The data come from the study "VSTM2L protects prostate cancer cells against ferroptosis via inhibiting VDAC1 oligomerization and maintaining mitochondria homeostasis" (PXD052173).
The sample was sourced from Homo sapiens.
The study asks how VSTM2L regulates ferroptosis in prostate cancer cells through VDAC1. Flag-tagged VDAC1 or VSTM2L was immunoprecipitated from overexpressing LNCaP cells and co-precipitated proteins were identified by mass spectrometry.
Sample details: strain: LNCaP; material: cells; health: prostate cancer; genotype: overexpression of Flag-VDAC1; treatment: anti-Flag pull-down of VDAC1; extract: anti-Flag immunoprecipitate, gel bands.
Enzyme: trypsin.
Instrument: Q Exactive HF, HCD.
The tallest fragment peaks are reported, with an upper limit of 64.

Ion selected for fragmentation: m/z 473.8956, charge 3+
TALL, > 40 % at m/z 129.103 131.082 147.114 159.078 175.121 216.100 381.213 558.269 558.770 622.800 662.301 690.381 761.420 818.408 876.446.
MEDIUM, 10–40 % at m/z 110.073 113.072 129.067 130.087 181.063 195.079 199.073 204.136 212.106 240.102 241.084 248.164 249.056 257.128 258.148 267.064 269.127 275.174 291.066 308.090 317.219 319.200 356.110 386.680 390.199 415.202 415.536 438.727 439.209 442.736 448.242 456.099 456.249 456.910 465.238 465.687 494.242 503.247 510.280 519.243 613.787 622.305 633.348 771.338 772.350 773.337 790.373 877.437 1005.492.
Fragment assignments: 147.114 (y1 +K), 248.164 (y2 +T), 319.200 (y3 +A), 448.242 (y4 +E), 690.381 (y6 +GK[Carbamidomethyl]), 761.420 (y7 +A), 381.213 (y7++), 876.446 (y8 +D), 438.727 (y8++), 1005.492 (y9 +E), 503.247 (y9++), 159.078 (b2 +AS), 415.202 (b4 +QQ), 129.103 (y1-H2O), 130.087 (y1-NH3), 494.242 (y9-H2O++), 558.269 (y10-H2O++), 558.770 (y10-NH3++), 622.305 (y11-H2O++), 622.800 (y11-NH3++), 269.127 (b3-H2O), 131.082 (a2), 129.067 (int(AG)), 216.100 (int(SQ)), 257.128 (int(QQ))
Putative peptide: ASQQEDAGK[Carbamidomethyl]EATK
Match probability: 65%
Competing matches: ASQQEDAGKE[Carbamidomethyl]ATK (5%)
Too few site-determining ions to place the modification firmly.
Observed mass: 1418.665 Da